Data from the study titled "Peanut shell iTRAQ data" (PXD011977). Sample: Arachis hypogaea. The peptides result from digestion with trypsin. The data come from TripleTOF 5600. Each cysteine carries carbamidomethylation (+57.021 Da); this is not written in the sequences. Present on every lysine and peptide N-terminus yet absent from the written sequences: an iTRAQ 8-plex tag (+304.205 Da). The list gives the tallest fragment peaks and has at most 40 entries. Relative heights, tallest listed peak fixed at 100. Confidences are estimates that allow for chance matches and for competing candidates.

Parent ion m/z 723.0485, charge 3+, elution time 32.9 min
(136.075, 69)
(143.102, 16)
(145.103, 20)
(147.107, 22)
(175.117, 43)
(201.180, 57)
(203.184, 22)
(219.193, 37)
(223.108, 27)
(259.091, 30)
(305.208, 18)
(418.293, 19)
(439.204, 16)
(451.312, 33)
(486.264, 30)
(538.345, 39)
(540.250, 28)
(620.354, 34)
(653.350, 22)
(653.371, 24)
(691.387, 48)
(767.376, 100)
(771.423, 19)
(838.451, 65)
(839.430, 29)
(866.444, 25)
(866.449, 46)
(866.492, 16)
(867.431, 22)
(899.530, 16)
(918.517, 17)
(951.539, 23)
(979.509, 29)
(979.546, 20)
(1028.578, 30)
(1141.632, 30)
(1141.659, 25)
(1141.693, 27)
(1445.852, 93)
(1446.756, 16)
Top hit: TVDAINYSDIATIPVDR
Confidence: fairly confident, 90%
Calculated mass: 2166.1475 Da
Matched intensity: 23%
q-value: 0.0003
Precursor neutral mass: 2166.124 Da
Order not fixed by the main ion series: T1-D3, I5-N6, Y7-I10, A11-I13, P14-D16
Ion assignments: 136.075 [immonium Y], 175.117 [y1], 305.208 [intact tag], 486.264 [y4], 620.354 [b3], 691.387 [b4], 771.423 [y7], 866.492 [y8-H2O], 918.517 [b6]